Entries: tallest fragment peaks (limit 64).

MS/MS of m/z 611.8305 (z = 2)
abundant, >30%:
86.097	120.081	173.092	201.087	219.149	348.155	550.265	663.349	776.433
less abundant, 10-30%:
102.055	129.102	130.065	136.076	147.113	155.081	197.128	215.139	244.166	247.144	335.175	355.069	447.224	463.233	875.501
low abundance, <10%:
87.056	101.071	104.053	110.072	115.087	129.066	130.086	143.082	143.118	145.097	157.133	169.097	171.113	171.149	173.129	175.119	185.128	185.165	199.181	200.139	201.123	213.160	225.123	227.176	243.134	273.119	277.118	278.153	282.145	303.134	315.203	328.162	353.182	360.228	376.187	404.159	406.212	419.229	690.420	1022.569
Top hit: AEFVIISGAGMK, very high
Calculated mass: 1221.6427 Da
Error: +3.0 ppm
Bond coverage: 10 of 11
Protein match: Inosine-5'-monophosphate dehydrogenase (guaB, B6EGZ5)
Neutral mass: 1221.646 Da
Order not shown by the fragments: A1-E2
Annotation: imm L/I at 86.10, internal GA-CO at 101.07, imm E at 102.06, imm M at 104.05, imm F at 120.08, internal GA at 129.07, y1-H2O at 129.10, y1-NH3 at 130.09, y1 at 147.11, a2 at 173.09, internal IS-CO at 173.13, internal VI-CO at 185.17, internal II-CO at 199.18, b2 at 201.09, internal IS at 201.12, internal VI at 213.16, internal FV-CO at 219.15, internal II at 227.18, internal FV at 247.14, internal SGAG at 273.12, internal EF at 277.12, y2 at 278.15, y3 at 335.18, b3 at 348.16, internal FVI at 360.23, internal EFV at 376.19, y4 at 406.21, a4 at 419.23, b4 at 447.22, y5 at 463.23, y6 at 550.27, y7 at 663.35, y8 at 776.43, y9 at 875.50, y10 at 1022.57

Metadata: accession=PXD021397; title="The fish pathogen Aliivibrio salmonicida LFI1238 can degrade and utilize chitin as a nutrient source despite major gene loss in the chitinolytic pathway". The origin of the sample is Aliivibrio salmonicida LFI1238. Sample details: strain: LFI1238; medium: minimal medium with 1% beta-chitin as sole carbon source; time: mid-exponential phase. Peptides were generated by digestion with trypsin. Measured on Q Exactive (HCD).